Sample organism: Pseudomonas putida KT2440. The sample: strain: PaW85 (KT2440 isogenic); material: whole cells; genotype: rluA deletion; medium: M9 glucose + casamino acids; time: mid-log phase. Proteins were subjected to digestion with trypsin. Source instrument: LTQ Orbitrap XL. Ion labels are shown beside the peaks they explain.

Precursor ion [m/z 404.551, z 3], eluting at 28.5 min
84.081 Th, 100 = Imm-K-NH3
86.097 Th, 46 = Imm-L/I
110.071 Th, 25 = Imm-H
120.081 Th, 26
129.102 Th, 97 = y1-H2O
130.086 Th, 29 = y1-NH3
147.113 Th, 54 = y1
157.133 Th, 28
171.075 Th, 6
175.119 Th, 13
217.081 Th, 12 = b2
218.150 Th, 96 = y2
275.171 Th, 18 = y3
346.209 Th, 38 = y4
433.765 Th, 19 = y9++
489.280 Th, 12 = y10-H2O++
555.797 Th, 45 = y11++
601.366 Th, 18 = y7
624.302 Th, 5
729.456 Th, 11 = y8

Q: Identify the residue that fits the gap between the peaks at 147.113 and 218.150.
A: The spacing comes out at 71.037. That corresponds to alanine (A), residue mass 71.037.

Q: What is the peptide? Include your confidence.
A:
- TDEHKAALAGAK (99%)